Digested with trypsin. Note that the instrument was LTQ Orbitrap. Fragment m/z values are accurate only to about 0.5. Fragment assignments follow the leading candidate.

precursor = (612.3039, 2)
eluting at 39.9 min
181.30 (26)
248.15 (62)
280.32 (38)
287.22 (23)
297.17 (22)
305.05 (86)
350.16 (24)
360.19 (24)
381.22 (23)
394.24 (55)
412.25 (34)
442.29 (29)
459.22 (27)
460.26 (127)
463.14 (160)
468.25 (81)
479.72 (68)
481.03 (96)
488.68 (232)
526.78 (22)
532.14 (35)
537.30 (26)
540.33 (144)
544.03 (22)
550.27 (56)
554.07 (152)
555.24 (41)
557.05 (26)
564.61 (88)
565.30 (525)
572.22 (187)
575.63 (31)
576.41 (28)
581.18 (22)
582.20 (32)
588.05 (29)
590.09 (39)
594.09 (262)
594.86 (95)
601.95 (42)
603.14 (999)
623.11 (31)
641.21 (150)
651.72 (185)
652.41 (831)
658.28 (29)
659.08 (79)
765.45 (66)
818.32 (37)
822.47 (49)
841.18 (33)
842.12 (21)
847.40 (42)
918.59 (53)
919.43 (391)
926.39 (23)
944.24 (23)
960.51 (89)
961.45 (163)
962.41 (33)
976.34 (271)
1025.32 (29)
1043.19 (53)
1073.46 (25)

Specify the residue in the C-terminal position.
R = arginine.

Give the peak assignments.
b2 248.15; y2 280.32; b3 305.05; y3-NH3 394.24; b5 459.22; y9++ 460.26; y4 468.25; y10++ 488.68; y5 565.30; b6 572.22; precursor-H2O++ 603.14; b7-H2O 641.21; y6 652.41; y7 765.45; y8 822.47; y9 919.43; b10-H2O 926.39; b10 944.24; y10 976.34

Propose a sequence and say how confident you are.
1. C(+57.02)SGPGLSPGMVR(+6.02) 99%

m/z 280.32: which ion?
That peak, m/z 280.32, is y2: the last 2 residues (VR), charge 1+.